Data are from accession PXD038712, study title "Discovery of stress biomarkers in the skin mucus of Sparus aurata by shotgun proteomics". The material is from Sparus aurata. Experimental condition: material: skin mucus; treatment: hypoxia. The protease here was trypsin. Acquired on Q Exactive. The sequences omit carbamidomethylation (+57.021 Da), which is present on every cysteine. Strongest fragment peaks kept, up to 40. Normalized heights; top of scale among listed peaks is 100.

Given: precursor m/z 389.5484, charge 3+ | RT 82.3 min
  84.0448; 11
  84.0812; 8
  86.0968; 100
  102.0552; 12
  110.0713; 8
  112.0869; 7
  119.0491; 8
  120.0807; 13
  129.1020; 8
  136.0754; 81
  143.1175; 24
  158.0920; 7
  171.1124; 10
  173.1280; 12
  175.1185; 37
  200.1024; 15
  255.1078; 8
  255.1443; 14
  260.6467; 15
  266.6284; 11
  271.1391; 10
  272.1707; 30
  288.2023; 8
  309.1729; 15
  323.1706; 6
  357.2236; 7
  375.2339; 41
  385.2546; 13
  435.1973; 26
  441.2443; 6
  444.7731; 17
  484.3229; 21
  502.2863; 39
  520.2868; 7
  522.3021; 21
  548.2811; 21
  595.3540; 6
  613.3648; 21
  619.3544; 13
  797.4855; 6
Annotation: imm(L/I) 86.0968, imm(R-NH3) 112.0869, imm(F) 120.0807, imm(Y) 136.0754, y1-NH3 158.0920, y1 175.1185, y2 288.2023, b5++ 323.1706, y3-H2O 357.2236, y3 375.2339, b3 435.1973, y7++ 444.7731, y8++ 502.2863, a4 520.2868, y4 522.3021, b4 548.2811, y5 619.3544
Peptide call: YDRLPFSIR - 99%
Modifications: none
Elemental formula: C54H83N15O14
Monoisotopic mass: 1165.6244 Da
Mass error: -0.9 ppm
Share of listed intensity explained: 61%
Taxon: Sparus aurata
Measured neutral mass: 1165.623 Da